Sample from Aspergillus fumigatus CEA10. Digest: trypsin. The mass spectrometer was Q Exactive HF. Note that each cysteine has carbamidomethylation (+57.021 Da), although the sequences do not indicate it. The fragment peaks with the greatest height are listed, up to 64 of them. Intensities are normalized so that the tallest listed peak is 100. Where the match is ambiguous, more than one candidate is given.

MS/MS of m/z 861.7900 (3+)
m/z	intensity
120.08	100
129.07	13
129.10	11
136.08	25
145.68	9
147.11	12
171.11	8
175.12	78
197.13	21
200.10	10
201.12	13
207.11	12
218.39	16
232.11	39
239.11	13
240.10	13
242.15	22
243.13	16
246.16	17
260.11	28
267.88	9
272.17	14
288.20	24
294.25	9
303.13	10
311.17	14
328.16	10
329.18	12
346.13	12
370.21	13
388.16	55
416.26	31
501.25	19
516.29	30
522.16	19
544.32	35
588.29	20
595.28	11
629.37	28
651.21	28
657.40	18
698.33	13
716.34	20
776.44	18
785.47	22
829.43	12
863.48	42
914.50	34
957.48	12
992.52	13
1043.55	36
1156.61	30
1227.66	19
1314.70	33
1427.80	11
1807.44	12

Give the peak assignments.
mz,ion
175.12,y1
288.20,y2
416.26,y3
544.32,y4
657.40,y5
785.47,y6
914.50,y7
1043.55,y8
1156.61,y9
1227.66,y10
1314.70,y11
1427.80,y12
260.11,b2
388.16,b3
501.25,b4
588.29,b5
716.34,b6
829.43,b7
957.48,b8
698.33,b6-H2O
232.11,a2
200.10,int. QA
201.12,int. LS
242.15,int. QL
243.13,int. LE
311.17,int. QLS-H2O
328.16,int. QAQ
329.18,int. QLS
370.21,int. QIQ

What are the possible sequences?
CVQLSQIQAQISALEEQLQQIR
Confidence in the match: 99%
Close rivals: -

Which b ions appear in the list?
b2, b3, b4, b5, b6, b7 and b8.

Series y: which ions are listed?
y1, y2, y3, y4, y5, y6, y7, y8, y9, y10, y11 and y12.

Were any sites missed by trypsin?
No missed sites.

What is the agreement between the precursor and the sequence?
The error is -0.2 ppm, given a calculated m/z of 861.7902.